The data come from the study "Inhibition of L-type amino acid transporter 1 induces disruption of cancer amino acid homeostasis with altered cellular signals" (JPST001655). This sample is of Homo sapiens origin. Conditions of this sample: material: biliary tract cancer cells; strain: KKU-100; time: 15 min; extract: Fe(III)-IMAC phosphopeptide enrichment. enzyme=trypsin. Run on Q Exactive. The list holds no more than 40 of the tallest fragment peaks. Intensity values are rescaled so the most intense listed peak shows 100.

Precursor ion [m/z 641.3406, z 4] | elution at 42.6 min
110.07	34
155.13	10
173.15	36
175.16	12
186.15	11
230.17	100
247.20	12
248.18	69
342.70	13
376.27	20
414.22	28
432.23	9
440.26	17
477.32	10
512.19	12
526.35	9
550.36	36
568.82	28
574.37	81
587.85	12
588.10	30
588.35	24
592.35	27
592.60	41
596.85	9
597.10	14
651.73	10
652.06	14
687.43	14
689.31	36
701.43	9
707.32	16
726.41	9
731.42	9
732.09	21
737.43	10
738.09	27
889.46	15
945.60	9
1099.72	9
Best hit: (+229.16)-S(+79.97)DRRS(+79.97)VASSQPAK(+229.16)PTK(+229.16)
Estimated confidence: uncertain
Lower-ranked matches: (+229.16)-S(+79.97)DRRSVAS(+79.97)SQPAK(+229.16)PTK(+229.16), outside chance; (+229.16)-S(+79.97)DRRSVASS(+79.97)QPAK(+229.16)PTK(+229.16), outside chance; (+229.16)-SDRRS(+79.97)VAS(+79.97)SQPAK(+229.16)PTK(+229.16), outside chance
The site of the modification is ambiguous.
Neutral mass: 2561.333 Da
Interpreted peaks under the best match: intact tag at 230.17, y1 at 376.27, b2-H3PO4 at 414.22, y2 at 477.32, b2 at 512.19, internal-PAK(+229.16) at 526.35, y6 2+ at 550.36, y3 at 574.37, y9 2+ at 701.43, b4-H3PO4 at 726.41, y6 at 1099.72